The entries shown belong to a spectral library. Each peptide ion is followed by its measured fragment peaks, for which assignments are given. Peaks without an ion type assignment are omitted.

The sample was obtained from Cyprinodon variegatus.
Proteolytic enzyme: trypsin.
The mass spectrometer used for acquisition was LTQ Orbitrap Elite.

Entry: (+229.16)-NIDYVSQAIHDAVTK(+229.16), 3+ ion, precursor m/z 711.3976
101.071	8	imm. Q
110.071	61	imm. H
136.076	19	imm. Y
216.099	8	int. SQ
230.170	55	tag ion
253.093	21	int. HD
287.136	7	int. SQA
344.213	14	b1
376.276	25	y1
457.298	13	b2
477.323	38	y2
572.324	95	b3
576.392	19	y3
647.429	37	y4
735.387	100	b4
762.456	49	y5
834.454	44	b5
899.514	34	y6
903.472	16	b6-H2O
921.485	20	b6
1049.545	9	b7
1120.575	14	b8
Reliability: 99%

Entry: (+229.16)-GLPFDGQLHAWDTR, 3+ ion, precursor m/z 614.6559
101.071	6	imm. Q
110.071	68	imm. H
120.081	30	imm. F
158.093	7	y1-NH3
175.119	39	y1
181.108	10	int. HA-CO
209.103	15	int. HA
223.155	5	int. LH-CO
230.170	40	tag ion
251.150	8	int. LH
259.140	6	y2-NH3
276.166	98	y2
287.192	24	b1
360.156	7	int. PFD
372.281	28	a2
374.167	5	y3-NH3
400.276	100	b2
510.211	7	int. HAWD
577.272	9	y4
589.319	5	b9-NH3 2+
616.403	9	a4
644.395	12	b4
648.309	37	y5
759.425	36	b5
785.369	15	y6
816.444	14	b6
898.447	8	y7
916.511	11	a7
944.503	18	b7
Reliability: 99%

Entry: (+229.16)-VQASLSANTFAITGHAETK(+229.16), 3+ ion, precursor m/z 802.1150
110.071	50	imm. H
120.081	55	imm. F
159.076	9	int. AS
167.093	11	int. GH-CO
188.103	14	int. NT-CO
195.088	22	int. GH
198.088	13	int. NT-H2O
209.104	11	int. HA
216.098	16	int. NT
230.171	74	tag ion
296.136	17	int. TGH
301.244	19	a1
329.239	26	b1
367.175	9	int. TGHA
374.166	10	int. SANT
376.276	32	y1
457.298	29	b2
477.323	47	y2
500.337	10	a3
528.338	22	b3
597.352	9	b4-H2O
606.366	53	y3
615.366	85	b4
677.403	100	y4
700.453	10	a5
710.439	11	b5-H2O
728.449	76	b5
797.471	68	b6-H2O
814.462	58	y5
815.481	82	b6
868.506	15	b7-H2O
871.484	39	y6
886.516	48	b7
972.532	44	y7
1000.562	52	b8
1101.605	85	b9
1248.673	12	b10
Reliability: 99%